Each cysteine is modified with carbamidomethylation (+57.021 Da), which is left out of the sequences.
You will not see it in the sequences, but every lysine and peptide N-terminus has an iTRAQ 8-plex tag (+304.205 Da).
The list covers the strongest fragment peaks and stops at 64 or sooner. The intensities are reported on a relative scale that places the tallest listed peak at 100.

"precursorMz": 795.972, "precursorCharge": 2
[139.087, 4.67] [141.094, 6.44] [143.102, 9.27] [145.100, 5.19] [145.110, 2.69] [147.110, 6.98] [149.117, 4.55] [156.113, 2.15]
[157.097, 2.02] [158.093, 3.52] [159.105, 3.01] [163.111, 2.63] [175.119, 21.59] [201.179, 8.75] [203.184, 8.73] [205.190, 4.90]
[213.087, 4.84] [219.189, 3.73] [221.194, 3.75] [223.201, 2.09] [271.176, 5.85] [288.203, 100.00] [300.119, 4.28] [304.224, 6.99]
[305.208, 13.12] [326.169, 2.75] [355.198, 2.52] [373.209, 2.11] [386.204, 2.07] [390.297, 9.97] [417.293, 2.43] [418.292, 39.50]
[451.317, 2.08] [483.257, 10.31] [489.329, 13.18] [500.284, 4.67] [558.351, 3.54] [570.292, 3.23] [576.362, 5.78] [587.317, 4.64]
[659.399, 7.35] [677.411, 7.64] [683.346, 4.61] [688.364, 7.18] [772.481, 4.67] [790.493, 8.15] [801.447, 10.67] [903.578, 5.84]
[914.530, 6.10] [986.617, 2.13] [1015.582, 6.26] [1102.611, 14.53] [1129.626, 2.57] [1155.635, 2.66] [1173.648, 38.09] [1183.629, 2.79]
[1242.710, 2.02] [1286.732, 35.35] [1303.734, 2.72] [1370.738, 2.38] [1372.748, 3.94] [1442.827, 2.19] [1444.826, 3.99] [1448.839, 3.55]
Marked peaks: [(158.093, "y(1)-NH3"), (175.119, "y(1)"), (213.087, "PD internal"), (271.176, "y(2)-NH3"), (288.203, "y(2)"), (300.119, "SPD internal"), (326.169, "PDL internal"), (373.209, "ASTI internal"), (386.204, "y(3)-NH3"), (390.297, "a(1)"), (418.292, "b(1)"), (483.257, "y(4)-NH3"), (489.329, "b(2)"), (500.284, "y(4)"), (558.351, "b(3)-H2O"), (570.292, "y(5)-NH3"), (576.362, "b(3)"), (587.317, "y(5)"), (659.399, "b(4)-H2O"), (677.411, "b(4)"), (688.364, "y(6)"), (772.481, "b(5)-H2O"), (790.493, "b(5)"), (801.447, "y(7)"), (903.578, "b(6)"), (914.530, "y(8)"), (986.617, "b(7)-H2O"), (1015.582, "y(9)"), (1102.611, "y(10)"), (1155.635, "y(11)-H2O"), (1173.648, "y(11)"), (1303.734, "b(10)")]
Peptide: IASTILTSPDLR
Confidence: firm
Mods: only the fixed ones | Formula: C63[13C]7H123N18[15N]O22 | Explained intensity: 68% | Backbone bonds with an ion: 10 of 11 | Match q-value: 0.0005 | Measured neutral mass: 1589.929 Da

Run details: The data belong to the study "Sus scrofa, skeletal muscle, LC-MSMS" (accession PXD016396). The sample derives from Sus scrofa domesticus. Sample conditions: run type: fraction series; strain: Duroc x Landrace x Large White crossbred; material: longissimus dorsi skeletal muscle; multiplexed diets: control (1.31% lysine), lysine deficiency (0.83% lysine), lysine rescue, pooled reference; fraction: 10. Proteins were digested with trypsin. Instrument and fragmentation method: Orbitrap Fusion, HCD.